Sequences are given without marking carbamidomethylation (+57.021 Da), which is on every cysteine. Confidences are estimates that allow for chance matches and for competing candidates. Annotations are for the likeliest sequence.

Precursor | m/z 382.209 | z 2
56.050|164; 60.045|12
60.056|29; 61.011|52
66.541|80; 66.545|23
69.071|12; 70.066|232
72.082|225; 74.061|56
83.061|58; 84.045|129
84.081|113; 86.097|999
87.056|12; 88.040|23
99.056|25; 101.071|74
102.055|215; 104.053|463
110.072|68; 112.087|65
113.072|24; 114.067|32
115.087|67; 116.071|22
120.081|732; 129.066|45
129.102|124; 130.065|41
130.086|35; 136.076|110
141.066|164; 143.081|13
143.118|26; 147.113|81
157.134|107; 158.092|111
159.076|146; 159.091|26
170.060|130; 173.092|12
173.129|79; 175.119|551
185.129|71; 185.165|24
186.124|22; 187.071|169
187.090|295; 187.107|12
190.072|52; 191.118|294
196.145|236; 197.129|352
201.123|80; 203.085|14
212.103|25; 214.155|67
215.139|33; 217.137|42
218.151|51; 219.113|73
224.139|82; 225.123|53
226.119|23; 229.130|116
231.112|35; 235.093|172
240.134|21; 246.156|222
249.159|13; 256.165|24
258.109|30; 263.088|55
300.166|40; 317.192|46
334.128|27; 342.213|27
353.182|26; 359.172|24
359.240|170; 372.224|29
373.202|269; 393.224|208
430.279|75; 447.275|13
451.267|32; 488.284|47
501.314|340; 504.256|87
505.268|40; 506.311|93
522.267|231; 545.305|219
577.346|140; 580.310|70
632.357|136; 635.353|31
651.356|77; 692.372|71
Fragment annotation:
y(1) +R	175.119
y(2) +A	246.156
y(3) +L	359.240
y(4) +F	506.311
y(5) +A	577.346
y(6) +D	692.372
b(2) +AD	187.071
b(3) +A	258.109
y(1)-NH3	158.092
y(2)-NH3	229.130
y(3)-NH3	342.213
a(2)	159.076
precursor-H2O++	373.202
imm L/I	86.097
imm D	88.040
imm R-NH3	112.087
imm F	120.081
ID: ADAFLAR (0.95)
Modifications: none | Bond coverage: 6 of 6 | Protein's organism: Myxococcus xanthus
Looks chimeric with: MMALAAR, 2+, precursor 382.20. Ions: b(2) 263.088, y(3) 317.192, b(3) 334.128, y(4) 430.279, y(5) 501.314, y(6) 632.357

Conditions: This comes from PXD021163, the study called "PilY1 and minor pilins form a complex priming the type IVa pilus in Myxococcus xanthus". The sample material stems from Myxococcus xanthus DK 1622. Conditions of this sample: strain: DK1622 derivative. Proteins were proteolysed with trypsin. Source instrument: Q Exactive.